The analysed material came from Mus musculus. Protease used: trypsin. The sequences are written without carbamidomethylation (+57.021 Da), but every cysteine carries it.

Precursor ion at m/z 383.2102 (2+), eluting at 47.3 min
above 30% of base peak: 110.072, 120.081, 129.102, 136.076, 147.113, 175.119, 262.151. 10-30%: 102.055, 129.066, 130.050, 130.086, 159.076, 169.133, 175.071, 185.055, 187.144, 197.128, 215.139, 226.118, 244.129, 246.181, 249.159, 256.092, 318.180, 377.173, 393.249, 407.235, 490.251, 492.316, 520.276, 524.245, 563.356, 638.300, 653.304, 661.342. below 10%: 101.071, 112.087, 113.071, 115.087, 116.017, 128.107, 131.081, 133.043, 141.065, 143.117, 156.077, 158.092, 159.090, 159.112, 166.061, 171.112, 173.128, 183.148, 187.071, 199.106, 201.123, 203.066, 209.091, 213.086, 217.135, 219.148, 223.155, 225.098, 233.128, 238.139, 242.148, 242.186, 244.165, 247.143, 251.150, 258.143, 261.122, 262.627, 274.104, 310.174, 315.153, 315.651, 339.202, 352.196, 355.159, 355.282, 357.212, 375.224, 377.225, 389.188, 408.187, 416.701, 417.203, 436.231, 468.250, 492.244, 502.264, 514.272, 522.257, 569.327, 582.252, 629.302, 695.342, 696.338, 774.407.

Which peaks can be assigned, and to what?
m/z 147.113: y1+ +K
m/z 246.181: y2+ +V
m/z 393.249: y3+ +F
m/z 492.316: y4+ +V
m/z 563.356: y5+ +A
m/z 203.066: b2+ +DS
m/z 274.104: b3+ +A
m/z 129.102: y1-H2O+
m/z 130.086: y1-NH3+
m/z 185.055: b2-H2O+
m/z 256.092: b3-H2O+
m/z 355.159: b4-H2O+
m/z 175.071: a2+
m/z 258.143: int SAV
m/z 318.180: int AVF
m/z 120.081: immonium F

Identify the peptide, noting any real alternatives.
DSAVFVK
Match confidence: confident